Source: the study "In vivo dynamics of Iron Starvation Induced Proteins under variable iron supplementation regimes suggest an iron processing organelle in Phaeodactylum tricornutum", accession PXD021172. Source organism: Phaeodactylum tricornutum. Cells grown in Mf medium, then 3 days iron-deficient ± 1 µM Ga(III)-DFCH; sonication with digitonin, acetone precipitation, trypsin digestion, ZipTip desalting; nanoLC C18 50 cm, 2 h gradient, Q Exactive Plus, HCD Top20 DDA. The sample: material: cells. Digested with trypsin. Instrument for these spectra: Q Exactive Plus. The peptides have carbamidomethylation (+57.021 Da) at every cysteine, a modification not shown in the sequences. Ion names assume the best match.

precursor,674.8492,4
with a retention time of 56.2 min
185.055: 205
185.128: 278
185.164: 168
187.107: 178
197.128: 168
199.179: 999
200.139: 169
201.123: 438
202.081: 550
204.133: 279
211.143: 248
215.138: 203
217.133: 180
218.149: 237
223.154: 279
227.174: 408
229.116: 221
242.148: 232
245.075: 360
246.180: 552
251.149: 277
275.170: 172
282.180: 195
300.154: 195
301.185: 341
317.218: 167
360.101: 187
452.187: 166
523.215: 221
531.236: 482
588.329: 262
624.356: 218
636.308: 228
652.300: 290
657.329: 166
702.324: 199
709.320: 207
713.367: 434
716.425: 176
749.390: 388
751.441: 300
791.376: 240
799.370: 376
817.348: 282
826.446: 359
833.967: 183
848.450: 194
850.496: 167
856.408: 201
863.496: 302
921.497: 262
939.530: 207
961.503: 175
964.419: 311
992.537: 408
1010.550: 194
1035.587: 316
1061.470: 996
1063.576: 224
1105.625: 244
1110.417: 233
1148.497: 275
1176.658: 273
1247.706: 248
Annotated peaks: 246.180: y2+; 588.329: y5+; 716.425: y6+; 863.496: y7+; 992.537: y8+; 1105.625: y9+; 1176.658: y10+; 1247.706: y11+; 624.356: y11++; 227.174: b2+; 749.390: b7+; 848.450: b8+; 199.179: a2+; 300.154: internal-AVE; 360.101: internal-DED; 452.187: internal-AEHN
Ranking:
* ILAEHNAVEDEDIAALEFKINDVK, 90%
Monoisotopic mass: 2695.3705 Da; Precursor error: -1.0 ppm; Intensity explained: 29%; Bonds covered: 11 of 23; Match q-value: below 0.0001; From protein: ATP synthase subunit b (PHATR_43841, B5Y4I1); Observed mass: 2695.368 Da; Residues whose order the peaks leave open: A3-A7, E9-I13, I20-D22, V23-K24